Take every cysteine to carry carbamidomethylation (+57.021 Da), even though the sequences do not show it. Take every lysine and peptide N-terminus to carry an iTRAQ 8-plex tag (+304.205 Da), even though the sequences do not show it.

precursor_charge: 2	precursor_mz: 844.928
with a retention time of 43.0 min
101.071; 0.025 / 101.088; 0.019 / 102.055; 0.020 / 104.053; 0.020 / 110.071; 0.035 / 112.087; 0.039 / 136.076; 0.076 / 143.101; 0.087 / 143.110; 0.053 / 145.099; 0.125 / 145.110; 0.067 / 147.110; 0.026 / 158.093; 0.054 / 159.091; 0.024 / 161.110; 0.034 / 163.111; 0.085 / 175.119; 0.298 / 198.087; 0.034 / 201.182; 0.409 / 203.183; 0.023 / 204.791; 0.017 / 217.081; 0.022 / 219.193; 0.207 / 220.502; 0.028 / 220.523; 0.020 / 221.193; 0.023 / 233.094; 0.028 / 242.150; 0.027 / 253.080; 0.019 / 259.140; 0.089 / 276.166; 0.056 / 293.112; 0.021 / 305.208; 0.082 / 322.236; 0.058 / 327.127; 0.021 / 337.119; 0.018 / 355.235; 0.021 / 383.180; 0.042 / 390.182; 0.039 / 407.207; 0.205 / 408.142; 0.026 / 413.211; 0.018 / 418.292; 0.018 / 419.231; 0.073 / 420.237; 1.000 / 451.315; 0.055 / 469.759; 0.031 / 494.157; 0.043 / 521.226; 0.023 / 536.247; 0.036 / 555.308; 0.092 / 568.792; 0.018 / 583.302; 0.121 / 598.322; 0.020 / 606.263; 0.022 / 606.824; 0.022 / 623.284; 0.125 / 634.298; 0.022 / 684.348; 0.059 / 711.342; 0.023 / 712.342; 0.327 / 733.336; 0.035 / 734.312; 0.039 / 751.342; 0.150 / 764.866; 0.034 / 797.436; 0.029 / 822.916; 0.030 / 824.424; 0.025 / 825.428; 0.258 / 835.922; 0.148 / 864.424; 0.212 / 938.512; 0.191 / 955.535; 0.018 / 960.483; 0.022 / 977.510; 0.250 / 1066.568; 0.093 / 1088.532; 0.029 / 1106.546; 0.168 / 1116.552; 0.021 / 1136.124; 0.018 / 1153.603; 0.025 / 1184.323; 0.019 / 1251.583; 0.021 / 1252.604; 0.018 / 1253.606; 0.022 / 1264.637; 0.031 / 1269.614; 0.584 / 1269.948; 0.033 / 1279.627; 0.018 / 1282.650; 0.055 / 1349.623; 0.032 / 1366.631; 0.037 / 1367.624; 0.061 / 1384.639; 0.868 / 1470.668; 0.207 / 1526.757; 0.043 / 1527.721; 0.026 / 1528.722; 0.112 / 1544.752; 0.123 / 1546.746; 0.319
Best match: DYELLQSEMTR
Confidence in the match: very strong, 99%
PTMs: only the fixed ones | Cleavages seen: 10 of 10 | Protein match: Kinesin-like protein (C7M84_001927, A0A423TSE4) | Species: Penaeus vannamei | Residues whose order the peaks leave open: none
Peak assignments:
  420.237 b1
  1269.614 y10
  712.342 b3
  175.119 y1
  825.428 b4
  977.510 y8
  864.424 y7
  407.207 y3
  938.512 b5
  1106.546 y9
  751.342 y6
  835.922 precursor-18^2
  623.284 y5
  583.302 b2
  1066.568 b6
  555.308 a2
  259.140 y2-17
  136.076 imm. Y
  684.348 a3
  276.166 y2
  1282.650 b8
  158.093 y1-17
  112.087 imm. R-17
  734.312 y6-17
  390.182 y3-17
  536.247 y4
  733.336 y6-18
  1264.637 b8-18
  1088.532 y9-18
  797.436 a4
  233.094 int. MT
  242.150 int. LQ
  101.071 imm. Q
  1153.603 b7
  960.483 y8-17
  1253.606 y10-17 isotope
  606.263 y5-17
  217.081 int. SE
  355.235 int. LLQ
  293.112 int. YE
  102.055 imm. E
  104.053 imm. M
  1252.604 y10-17

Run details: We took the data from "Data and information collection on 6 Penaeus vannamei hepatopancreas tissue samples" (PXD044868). The sample originates from Penaeus vannamei. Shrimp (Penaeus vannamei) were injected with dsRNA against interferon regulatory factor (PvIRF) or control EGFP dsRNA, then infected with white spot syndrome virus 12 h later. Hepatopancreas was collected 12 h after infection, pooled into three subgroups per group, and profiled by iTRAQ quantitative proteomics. Sample details: material: hepatopancreas; treatment: white spot syndrome virus infection; time: 12 h post infection. Protease for the digest: trypsin. Which instrument? Q Exactive HF.